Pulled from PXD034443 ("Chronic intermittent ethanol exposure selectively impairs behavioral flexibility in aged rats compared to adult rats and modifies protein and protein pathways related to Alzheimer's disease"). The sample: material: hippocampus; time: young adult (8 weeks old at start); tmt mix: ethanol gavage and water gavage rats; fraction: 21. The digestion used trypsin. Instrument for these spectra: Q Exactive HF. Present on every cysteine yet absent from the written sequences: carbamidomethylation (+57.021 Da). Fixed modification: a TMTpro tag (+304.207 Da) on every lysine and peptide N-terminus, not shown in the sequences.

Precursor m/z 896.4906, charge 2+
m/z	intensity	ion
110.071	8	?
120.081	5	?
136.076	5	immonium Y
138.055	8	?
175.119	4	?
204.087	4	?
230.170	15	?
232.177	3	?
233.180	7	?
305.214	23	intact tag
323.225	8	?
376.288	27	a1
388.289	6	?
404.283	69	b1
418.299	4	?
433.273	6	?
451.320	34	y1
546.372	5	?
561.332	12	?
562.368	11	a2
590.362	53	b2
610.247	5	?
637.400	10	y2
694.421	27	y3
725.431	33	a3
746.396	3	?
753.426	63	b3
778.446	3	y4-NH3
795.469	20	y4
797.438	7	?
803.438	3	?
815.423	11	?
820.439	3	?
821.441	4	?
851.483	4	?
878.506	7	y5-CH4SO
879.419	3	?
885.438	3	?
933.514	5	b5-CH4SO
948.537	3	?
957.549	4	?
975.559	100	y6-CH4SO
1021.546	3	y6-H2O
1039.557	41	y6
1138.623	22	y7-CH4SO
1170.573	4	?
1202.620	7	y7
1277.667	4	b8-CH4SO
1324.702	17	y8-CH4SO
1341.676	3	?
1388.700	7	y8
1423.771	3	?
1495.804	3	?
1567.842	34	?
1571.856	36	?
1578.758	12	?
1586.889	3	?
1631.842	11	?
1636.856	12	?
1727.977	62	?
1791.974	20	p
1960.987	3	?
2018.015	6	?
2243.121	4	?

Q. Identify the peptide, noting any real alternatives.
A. VWYPM(ox)TGWK [0.99]

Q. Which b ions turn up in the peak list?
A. b1, b2 and b3.

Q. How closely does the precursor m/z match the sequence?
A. The error is -0.5 ppm, given a calculated m/z of 896.4910.

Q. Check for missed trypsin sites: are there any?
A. None present.